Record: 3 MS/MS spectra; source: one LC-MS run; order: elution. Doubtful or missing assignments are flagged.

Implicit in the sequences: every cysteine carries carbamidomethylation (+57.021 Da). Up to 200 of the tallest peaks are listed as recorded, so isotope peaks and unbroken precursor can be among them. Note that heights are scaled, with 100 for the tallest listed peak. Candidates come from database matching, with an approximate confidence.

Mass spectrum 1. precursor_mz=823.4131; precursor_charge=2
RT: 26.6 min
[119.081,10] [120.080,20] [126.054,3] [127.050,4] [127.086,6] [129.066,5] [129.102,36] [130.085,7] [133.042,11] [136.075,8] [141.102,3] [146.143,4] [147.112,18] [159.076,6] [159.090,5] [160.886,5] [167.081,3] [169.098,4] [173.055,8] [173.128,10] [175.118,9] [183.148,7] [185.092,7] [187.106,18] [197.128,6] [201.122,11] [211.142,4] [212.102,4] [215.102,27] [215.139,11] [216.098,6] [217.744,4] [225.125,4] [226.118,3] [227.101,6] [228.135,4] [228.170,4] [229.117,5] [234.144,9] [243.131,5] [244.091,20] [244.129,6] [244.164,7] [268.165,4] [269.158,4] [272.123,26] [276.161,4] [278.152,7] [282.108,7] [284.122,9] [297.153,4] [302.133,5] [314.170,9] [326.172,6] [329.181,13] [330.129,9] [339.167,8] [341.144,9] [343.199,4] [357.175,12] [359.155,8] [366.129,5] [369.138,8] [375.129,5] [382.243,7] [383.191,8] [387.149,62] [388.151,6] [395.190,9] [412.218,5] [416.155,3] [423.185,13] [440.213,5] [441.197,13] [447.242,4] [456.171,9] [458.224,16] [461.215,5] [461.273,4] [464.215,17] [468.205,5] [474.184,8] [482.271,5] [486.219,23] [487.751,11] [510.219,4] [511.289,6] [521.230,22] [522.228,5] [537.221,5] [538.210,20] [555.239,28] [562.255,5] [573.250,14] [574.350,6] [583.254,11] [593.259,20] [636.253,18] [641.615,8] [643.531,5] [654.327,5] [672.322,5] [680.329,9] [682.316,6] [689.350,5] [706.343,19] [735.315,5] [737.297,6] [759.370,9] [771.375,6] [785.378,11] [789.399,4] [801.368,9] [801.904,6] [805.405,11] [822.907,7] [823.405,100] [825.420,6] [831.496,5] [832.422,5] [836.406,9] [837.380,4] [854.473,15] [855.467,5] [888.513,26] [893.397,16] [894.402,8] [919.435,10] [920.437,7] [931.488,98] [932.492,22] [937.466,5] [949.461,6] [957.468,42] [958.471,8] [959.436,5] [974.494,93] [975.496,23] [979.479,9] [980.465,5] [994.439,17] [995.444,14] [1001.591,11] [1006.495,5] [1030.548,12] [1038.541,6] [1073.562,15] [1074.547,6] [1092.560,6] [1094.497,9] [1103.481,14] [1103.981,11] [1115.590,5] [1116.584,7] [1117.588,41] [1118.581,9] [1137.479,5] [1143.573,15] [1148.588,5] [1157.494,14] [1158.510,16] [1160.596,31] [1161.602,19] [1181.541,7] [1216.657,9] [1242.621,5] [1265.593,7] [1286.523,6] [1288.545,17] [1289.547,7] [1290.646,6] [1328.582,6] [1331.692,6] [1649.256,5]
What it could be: {"GDVDVSVPK[Carbamyl]IEGEMK": 0.90}
Fragment annotation:
- y1-H2O, 129.102
- y1-NH3, 130.085
- y1, 147.112
- b2, 173.055
- a3, 244.129
- b3, 272.123
- y2, 278.152
- internal-DVS-H2O, 284.122
- internal-DVS, 302.133
- internal-VDV, 314.170
- internal-DVD, 330.129
- a4, 359.155
- b4-H2O, 369.138
- internal-PK[Carbamyl]I, 382.243
- b4, 387.149
- b4 isotope, 388.151
- a5, 458.224
- y4, 464.215
- b5-H2O, 468.205
- b5, 486.219
- y8++, 487.751
- internal-PK[Carbamyl]IE, 511.289
- b6-H2O, 555.239
- b6, 573.250
- y5, 593.259
- b7, 672.322
- y6, 706.343
- parent++, 823.405
- y8-NH3, 957.468
- y8-NH3 isotope, 958.471
- y8, 974.494
- y8 isotope, 975.496
- y9, 1073.562
- y10-NH3, 1143.573
- y10, 1160.596
- y10 isotope, 1161.602

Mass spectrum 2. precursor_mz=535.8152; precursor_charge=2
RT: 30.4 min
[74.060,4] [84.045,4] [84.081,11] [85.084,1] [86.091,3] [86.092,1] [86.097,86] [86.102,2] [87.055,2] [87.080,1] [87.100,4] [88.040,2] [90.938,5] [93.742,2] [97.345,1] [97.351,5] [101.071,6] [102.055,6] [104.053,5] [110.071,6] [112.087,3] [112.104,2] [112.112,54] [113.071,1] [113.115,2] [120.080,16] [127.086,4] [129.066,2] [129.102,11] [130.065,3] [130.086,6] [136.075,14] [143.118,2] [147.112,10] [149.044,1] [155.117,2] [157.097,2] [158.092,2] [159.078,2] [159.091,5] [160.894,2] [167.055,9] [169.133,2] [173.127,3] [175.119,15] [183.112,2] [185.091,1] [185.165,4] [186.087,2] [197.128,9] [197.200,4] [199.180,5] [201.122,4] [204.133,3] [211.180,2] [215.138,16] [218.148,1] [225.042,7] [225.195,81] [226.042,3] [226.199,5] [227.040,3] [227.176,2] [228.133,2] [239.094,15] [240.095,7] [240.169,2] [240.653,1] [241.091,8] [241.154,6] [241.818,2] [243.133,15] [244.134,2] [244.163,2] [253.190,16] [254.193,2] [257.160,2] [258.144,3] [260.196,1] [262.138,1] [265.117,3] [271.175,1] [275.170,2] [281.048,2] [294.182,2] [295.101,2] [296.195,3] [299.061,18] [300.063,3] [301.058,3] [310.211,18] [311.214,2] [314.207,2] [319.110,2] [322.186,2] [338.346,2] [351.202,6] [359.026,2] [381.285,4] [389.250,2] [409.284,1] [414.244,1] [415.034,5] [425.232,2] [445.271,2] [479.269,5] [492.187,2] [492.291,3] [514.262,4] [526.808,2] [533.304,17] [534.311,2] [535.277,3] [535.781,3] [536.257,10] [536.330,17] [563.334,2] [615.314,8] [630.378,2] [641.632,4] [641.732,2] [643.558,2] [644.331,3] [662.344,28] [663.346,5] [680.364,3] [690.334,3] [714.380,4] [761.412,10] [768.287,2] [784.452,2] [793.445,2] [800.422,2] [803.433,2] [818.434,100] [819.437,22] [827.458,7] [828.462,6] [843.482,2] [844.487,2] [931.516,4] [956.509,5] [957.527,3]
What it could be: {"[Delta:H(2)C(2)]-LLGVEGSTLR": 0.75}
Fragment annotation:
- T immonium, 74.060
- E-H2O immonium, 84.045
- L/I immonium, 86.097
- E immonium, 102.055
- R-NH3 immonium, 112.087
- a1, 112.112
- a1 isotope, 113.115
- internal-GV-CO, 129.102
- internal-GV, 157.097
- y1-NH3, 158.092
- y1, 175.119
- internal-TL-H2O, 197.128
- internal-TL, 215.138
- a2, 225.195
- a2 isotope, 226.199
- b2, 253.190
- b2 isotope, 254.193
- y2-NH3, 271.175
- b3, 310.211
- b3 isotope, 311.214
- a4, 381.285
- y3, 389.250
- b4, 409.284
- parent-H2O++, 526.808
- y5, 533.304
- y5 isotope, 534.311
- y6-H2O, 644.331
- y6, 662.344
- y6 isotope, 663.346
- y7, 761.412
- y8-H2O, 800.422
- y8, 818.434
- y8 isotope, 819.437
- y9, 931.516

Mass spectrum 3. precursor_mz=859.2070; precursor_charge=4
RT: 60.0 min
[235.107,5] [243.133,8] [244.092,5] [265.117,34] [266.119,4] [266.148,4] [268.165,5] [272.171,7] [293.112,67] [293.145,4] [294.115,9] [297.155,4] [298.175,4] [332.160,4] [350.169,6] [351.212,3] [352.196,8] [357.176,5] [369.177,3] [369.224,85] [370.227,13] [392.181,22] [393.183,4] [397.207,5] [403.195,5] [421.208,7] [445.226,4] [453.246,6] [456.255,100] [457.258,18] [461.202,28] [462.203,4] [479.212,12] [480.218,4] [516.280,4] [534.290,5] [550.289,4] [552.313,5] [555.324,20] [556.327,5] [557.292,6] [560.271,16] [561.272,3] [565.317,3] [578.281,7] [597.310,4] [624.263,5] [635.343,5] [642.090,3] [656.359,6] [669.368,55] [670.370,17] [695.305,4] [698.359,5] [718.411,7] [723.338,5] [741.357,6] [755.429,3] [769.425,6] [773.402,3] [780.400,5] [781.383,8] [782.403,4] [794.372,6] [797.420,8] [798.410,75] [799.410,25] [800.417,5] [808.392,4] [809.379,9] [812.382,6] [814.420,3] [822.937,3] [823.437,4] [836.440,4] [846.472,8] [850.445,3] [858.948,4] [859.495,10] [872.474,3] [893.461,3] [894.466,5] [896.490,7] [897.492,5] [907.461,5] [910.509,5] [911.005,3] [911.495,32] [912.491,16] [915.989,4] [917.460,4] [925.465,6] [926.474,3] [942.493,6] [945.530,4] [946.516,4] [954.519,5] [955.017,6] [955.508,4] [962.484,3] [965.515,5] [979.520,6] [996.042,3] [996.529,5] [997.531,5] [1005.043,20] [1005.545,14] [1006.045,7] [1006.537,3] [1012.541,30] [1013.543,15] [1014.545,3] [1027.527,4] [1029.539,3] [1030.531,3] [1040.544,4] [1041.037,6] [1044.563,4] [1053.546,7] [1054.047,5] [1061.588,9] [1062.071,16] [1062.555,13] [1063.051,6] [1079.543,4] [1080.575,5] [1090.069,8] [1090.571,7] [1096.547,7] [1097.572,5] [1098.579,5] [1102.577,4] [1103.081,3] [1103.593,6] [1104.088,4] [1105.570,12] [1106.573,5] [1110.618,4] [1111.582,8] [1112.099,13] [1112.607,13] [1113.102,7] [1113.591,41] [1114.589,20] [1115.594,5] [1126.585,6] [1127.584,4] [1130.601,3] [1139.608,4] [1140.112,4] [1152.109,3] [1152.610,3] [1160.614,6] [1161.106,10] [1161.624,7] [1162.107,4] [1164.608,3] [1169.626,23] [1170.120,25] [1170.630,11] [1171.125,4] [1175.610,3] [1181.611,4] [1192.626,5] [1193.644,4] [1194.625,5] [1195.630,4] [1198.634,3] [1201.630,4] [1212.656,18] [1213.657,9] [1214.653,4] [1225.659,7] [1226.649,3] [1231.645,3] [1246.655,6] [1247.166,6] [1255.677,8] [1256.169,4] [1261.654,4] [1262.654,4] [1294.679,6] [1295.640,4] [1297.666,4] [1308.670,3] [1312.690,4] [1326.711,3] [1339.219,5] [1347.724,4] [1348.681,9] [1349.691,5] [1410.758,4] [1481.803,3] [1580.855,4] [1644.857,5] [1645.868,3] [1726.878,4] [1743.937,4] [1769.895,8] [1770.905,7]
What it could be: {"YEVSVYALK[Carbamyl]DTLTSRPAQGVVTTLENVSPPR": 0.90}
Fragment annotation:
- internal-YA, 235.107
- internal-LE, 243.133
- internal-EN, 244.092
- a2, 265.117
- a2 isotope, 266.119
- y2, 272.171
- b2, 293.112
- b2 isotope, 294.115
- internal-PAQ, 297.155
- internal-SVY-H2O, 332.160
- internal-SVY, 350.169
- y3-H2O, 351.212
- y3-NH3, 352.196
- internal-LEN, 357.176
- y3, 369.224
- y3 isotope, 370.227
- b3, 392.181
- b3 isotope, 393.183
- internal-SVYA, 421.208
- internal-TTLE, 445.226
- internal-PAQGV, 453.246
- y4, 456.255
- y4 isotope, 457.258
- b4-H2O, 461.202
- b4-H2O isotope, 462.203
- b4, 479.212
- b4 isotope, 480.218
- a5, 550.289
- internal-PAQGVV, 552.313
- y5, 555.324
- y5 isotope, 556.327
- y10++, 557.292
- b5-H2O, 560.271
- b5-H2O isotope, 561.272
- b5, 578.281
- y12++, 656.359
- y6, 669.368
- y6 isotope, 670.370
- b6-H2O, 723.338
- y7-H2O, 780.400
- y7-NH3, 781.383
- b7-H2O, 794.372
- y7, 798.410
- y7 isotope, 799.410
- y7 2nd isotope, 800.417
- b7, 812.382
- y8-NH3, 894.466
- b8-H2O, 907.461
- y8, 911.495
- y8 isotope, 912.491
- b8, 925.465
- b8 isotope, 926.474
- y18++, 954.519
- y18++ isotope, 955.017
- y19-H2O++, 996.042
- y19-NH3++, 996.529
- y19++, 1005.043
- y19++ isotope, 1005.545
- y19++ 2nd isotope, 1006.045
- y9, 1012.541
- y9 isotope, 1013.543
- y9 2nd isotope, 1014.545
- y20++, 1061.588
- b9-NH3, 1079.543
- b20-H2O++, 1102.577
- b20-H2O++ isotope, 1103.081
- y21-NH3++, 1103.593
- y21-NH3++ isotope, 1104.088
- b20++, 1111.582
- y21++, 1112.099
- y21++ isotope, 1112.607
- y21++ 2nd isotope, 1113.102
- y10, 1113.591
- y10 isotope, 1114.589
- y10 2nd isotope, 1115.594
- b21-H2O++, 1152.109
- b21-H2O++ isotope, 1152.610
- y22-H2O++, 1160.614
- b21++, 1161.106
- y22++, 1169.626
- y22++ isotope, 1170.120
- y22++ 2nd isotope, 1170.630
- y22++ 3rd isotope, 1171.125
- y11, 1212.656
- y11 isotope, 1213.657
- y11 2nd isotope, 1214.653
- y23-NH3++, 1246.655
- y23-NH3++ isotope, 1247.166
- b15, 1769.895
- b15 isotope, 1770.905

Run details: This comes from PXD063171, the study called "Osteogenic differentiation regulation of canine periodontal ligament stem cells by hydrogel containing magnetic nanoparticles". Sample from Canis lupus lupus. The study tests whether an injectable silk fibroin hydrogel containing magnetic nanohydroxyapatite and/or osteogenic growth peptide promotes osteogenic differentiation of canine periodontal ligament stem cells. Proteomics of cells cultured with the different hydrogel formulations was used to identify the signalling pathways involved. The sample: material: periodontal ligament stem cells. The digesting enzyme was trypsin. The instrument was Q Exactive.